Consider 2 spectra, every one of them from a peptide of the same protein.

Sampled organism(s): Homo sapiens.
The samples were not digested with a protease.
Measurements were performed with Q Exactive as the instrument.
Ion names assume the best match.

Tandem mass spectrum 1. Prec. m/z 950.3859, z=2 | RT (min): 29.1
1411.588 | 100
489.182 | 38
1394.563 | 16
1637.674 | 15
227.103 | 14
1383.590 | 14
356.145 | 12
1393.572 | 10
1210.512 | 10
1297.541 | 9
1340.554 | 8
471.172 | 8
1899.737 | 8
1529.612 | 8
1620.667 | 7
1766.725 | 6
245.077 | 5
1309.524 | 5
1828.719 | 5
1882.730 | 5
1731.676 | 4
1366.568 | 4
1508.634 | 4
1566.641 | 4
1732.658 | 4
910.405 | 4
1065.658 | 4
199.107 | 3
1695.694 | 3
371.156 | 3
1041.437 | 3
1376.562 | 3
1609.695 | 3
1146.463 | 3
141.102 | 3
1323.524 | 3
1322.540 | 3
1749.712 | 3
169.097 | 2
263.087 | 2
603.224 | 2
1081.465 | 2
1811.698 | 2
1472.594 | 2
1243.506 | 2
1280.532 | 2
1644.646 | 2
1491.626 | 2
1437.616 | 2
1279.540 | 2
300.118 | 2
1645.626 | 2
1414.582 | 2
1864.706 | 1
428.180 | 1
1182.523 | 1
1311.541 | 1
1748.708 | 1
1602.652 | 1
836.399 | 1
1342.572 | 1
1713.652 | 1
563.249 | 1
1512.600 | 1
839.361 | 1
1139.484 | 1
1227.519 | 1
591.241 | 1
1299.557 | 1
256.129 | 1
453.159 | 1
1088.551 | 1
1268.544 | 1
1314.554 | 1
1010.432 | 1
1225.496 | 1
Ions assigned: 263.087 -> y2 +ED, 489.182 -> y4 +PE, 603.224 -> y5 +N, 1146.463 -> y10, 1309.524 -> y11 +Y, 1472.594 -> y12 +Y, 1529.612 -> y13 +G, 1644.646 -> y14 +D, 1731.676 -> y15 +S, 1828.719 -> y16 +P, 169.097 -> b2 +AP, 256.129 -> b3 +S, 371.156 -> b4 +D, 428.180 -> b5 +G, 591.241 -> b6 +Y, 910.405 -> b8 +YR, 1081.465 -> b10 +GN, 1210.512 -> b11 +E, 1297.541 -> b12 +S, 1411.588 -> b13 +N, 1508.634 -> b14 +P, 1637.674 -> b15 +E, 1766.725 -> b16 +E, 245.077 -> y2-H2O, 471.172 -> y4-H2O, 1713.652 -> y15-H2O, 1811.698 -> y16-NH3, 1279.540 -> b12-H2O, 1393.572 -> b13-H2O, 1394.563 -> b13-NH3, 1620.667 -> b15-NH3, 1748.708 -> b16-H2O, 1749.712 -> b16-NH3, 141.102 -> a2, 563.249 -> a6, 1182.523 -> a11, 1383.590 -> a13, 1609.695 -> a15, 199.107 -> int(PE-CO), 227.103 -> int(PE), 300.118 -> int(PSD), 356.145 -> int(PEE), 1280.532 -> b12-H2O isotope
Top candidate: APSDGYYRGNESNPEED - secure, 99%

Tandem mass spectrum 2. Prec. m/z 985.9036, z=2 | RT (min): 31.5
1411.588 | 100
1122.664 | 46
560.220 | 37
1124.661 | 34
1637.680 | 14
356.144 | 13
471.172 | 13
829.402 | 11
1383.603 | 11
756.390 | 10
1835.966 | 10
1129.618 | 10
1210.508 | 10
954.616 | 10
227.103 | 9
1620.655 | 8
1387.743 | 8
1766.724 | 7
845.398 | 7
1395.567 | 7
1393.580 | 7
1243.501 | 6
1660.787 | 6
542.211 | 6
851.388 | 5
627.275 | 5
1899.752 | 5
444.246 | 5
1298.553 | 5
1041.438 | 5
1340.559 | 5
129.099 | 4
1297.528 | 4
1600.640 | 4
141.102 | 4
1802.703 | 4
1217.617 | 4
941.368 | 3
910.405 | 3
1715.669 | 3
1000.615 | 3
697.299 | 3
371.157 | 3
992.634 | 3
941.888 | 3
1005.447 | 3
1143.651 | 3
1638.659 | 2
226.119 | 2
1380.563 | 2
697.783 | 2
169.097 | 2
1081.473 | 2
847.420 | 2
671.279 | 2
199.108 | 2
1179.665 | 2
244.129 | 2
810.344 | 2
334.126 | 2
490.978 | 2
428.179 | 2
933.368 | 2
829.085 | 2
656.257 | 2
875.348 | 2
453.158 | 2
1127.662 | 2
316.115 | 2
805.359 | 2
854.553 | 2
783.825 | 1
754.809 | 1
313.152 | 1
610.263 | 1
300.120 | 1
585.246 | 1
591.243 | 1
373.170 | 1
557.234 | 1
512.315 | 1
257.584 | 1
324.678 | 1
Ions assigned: 334.126 -> y3 +EDA, 560.220 -> y5 +PE, 1380.563 -> y12, 1600.640 -> y14 +GY, 1715.669 -> y15 +D, 1802.703 -> y16 +S, 1899.752 -> y17 +P, 169.097 -> b2 +AP, 371.157 -> b4 +SD, 428.179 -> b5 +G, 591.243 -> b6 +Y, 910.405 -> b8 +YR, 1081.473 -> b10 +GN, 1210.508 -> b11 +E, 1297.528 -> b12 +S, 1411.588 -> b13 +N, 754.809 -> b14++ +P, 1637.680 -> b15 +E, 1766.724 -> b16 +E, 941.368 -> b17++ +D, 316.115 -> y3-H2O, 542.211 -> y5-H2O, 656.257 -> y6-H2O, 941.888 -> y17-NH3++, 1393.580 -> b13-H2O, 697.299 -> b13-H2O++, 697.783 -> b13-NH3++, 1620.655 -> b15-NH3, 810.344 -> b15-H2O++, 875.348 -> b16-NH3++, 141.102 -> a2, 199.108 -> int(PE-CO), 227.103 -> int(PE), 300.120 -> int(PSD), 356.144 -> int(PEE), 471.172 -> int(PEED)
Top candidate: APSDGYYRGNESNPEEDA - secure, 99%

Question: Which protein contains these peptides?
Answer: Synaptic vesicle glycoprotein 2B (SV2B, Q7L1I2).

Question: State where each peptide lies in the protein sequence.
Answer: APSDGYYRGNESNPEED (14-30), APSDGYYRGNESNPEEDA (14-31).

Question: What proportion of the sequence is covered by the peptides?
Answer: 18 of 683 residues; coverage 3%.